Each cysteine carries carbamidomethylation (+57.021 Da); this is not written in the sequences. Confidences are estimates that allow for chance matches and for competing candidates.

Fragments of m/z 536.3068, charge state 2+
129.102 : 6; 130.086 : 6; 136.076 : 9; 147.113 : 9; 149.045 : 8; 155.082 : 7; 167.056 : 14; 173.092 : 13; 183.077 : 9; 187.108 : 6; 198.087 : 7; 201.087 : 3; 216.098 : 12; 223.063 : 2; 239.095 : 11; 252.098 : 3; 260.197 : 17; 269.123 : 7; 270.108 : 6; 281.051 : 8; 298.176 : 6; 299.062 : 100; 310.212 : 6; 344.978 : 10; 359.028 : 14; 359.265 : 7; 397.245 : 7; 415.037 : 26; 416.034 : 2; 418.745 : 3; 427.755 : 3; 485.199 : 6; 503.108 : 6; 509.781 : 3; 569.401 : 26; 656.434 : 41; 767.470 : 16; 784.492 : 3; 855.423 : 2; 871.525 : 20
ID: EASQSPLVLK
Estimated confidence: 0.99
Theoretical neutral mass: 1070.5972 Da
Explained intensity: 44%
From protein: Metastasis-associated protein MTA1 (MTA1, Q13330)
Position in protein: 518-527
Species: Homo sapiens
Order taken from the database: E1-A2, P6-L7
Labelled peaks:
129.102 : 6 y1-H2O; 130.086 : 6 y1-NH3; 136.076 : 9 n/a; 147.113 : 9 y1; 149.045 : 8 n/a; 155.082 : 7 n/a; 167.056 : 14 n/a; 173.092 : 13 a2; 183.077 : 9 b2-H2O; 187.108 : 6 n/a; 198.087 : 7 n/a; 201.087 : 3 b2; 216.098 : 12 n/a; 223.063 : 2 n/a; 239.095 : 11 n/a; 252.098 : 3 n/a; 260.197 : 17 y2; 269.123 : 7 n/a; 270.108 : 6 b3-H2O; 281.051 : 8 n/a; 298.176 : 6 SPL internal; 299.062 : 100 n/a; 310.212 : 6 PLV internal; 344.978 : 10 n/a; 359.028 : 14 n/a; 359.265 : 7 y3; 397.245 : 7 SPLV internal; 415.037 : 26 n/a; 416.034 : 2 n/a; 418.745 : 3 n/a; 427.755 : 3 y8-NH3 2+; 485.199 : 6 b5-H2O; 503.108 : 6 n/a; 509.781 : 3 n/a; 569.401 : 26 y5; 656.434 : 41 y6; 767.470 : 16 y7-NH3; 784.492 : 3 y7; 855.423 : 2 n/a; 871.525 : 20 y8

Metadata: The sample material stems from Homo sapiens. Precursor fragmentation: HCD.